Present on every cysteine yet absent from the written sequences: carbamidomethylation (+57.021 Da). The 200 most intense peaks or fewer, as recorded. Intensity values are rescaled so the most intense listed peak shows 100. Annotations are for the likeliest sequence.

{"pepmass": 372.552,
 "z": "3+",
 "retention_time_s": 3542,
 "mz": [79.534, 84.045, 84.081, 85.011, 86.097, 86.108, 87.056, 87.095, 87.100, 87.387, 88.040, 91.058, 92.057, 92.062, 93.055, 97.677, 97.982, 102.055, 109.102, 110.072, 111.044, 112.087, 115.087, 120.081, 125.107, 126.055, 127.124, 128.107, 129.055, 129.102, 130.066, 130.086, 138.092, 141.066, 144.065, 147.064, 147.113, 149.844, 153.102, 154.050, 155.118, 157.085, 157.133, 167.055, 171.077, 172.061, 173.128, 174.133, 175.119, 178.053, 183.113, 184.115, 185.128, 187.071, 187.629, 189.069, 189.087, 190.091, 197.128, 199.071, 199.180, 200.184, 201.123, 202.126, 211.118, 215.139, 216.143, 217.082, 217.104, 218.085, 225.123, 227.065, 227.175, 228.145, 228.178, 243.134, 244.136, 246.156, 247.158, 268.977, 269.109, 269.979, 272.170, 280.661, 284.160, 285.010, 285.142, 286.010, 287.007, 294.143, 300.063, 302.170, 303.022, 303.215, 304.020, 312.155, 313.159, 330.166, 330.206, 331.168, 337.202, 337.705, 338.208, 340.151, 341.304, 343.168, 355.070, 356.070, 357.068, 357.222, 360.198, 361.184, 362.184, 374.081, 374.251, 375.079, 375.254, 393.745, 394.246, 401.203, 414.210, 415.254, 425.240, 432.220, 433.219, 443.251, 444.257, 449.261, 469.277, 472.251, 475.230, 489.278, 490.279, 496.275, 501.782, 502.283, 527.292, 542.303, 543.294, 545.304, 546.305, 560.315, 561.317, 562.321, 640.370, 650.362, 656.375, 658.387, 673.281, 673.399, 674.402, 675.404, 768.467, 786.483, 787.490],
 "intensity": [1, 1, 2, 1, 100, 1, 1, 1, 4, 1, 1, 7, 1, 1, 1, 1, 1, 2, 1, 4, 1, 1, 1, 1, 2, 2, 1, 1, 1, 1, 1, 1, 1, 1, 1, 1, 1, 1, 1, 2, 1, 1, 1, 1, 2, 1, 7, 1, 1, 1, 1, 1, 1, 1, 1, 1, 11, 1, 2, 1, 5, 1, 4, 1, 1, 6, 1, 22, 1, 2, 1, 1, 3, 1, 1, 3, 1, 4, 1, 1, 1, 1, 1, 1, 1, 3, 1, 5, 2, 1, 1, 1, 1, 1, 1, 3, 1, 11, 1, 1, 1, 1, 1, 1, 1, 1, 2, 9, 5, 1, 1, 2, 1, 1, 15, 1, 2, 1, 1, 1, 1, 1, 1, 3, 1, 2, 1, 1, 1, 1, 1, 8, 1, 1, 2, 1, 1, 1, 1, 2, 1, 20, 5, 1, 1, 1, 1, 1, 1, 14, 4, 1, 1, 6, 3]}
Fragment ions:
mz,ion
147.11,y1
303.22,y2
374.25,y3
187.63,y3++
489.28,y4
560.32,y5
280.66,y5++
673.40,y6
337.20,y6++
786.48,y7
393.75,y7++
501.78,y9++
201.12,b2
330.17,b3
443.25,b4
129.10,y1-H2O
130.09,y1-NH3
357.22,y3-NH3
472.25,y4-NH3
542.30,y5-H2O
543.29,y5-NH3
656.38,y6-NH3
768.47,y7-H2O
449.26,y8-H2O++
183.11,b2-H2O
312.16,b3-H2O
425.24,b4-H2O
173.13,a2
302.17,a3
415.25,a4
157.13,LA-CO internal
185.13,LA internal
187.07,AD internal
189.09,SE-CO internal
199.07,SE-H2O internal
199.18,LL-CO internal
215.14,EL-CO internal
217.08,SE internal
225.12,EL-H2O internal
227.18,LL internal
228.15,AR internal
243.13,EL internal
414.21,ADAR internal
84.05,immonium E-H2O
84.08,immonium K-NH3
86.10,immonium L/I
88.04,immonium D
102.06,immonium E
112.09,immonium R-NH3
174.13,a2 isotope
184.12,b2-H2O isotope
190.09,SE-CO internal isotope
200.18,LL-CO internal isotope
202.13,b2 isotope
216.14,EL-CO internal isotope
218.09,SE internal isotope
228.18,LL internal isotope
244.14,EL internal isotope
313.16,b3-H2O isotope
331.17,b3 isotope
337.71,y6++ isotope
375.25,y3 isotope
394.25,y7++ isotope
444.26,b4 isotope
490.28,y4 isotope
502.28,y9++ isotope
561.32,y5 isotope
562.32,y5 2nd isotope
674.40,y6 isotope
675.40,y6 2nd isotope
787.49,y7 isotope
Ranked matches:
  LSELLADARK 99%
PTMs: none
Formula: C48H86N14O16
Calculated monoisotopic mass: 1114.6346 Da
Matched intensity: 77%
Taxon: Leishmania tarentolae
Residues whose order the peaks leave open: none

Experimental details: Species listed for the study: Leishmania tarentolae and Trypanosoma cruzi cruzi. The peptides come from proteins digested with trypsin. Acquisition details: instrument Q Exactive, fragmentation HCD.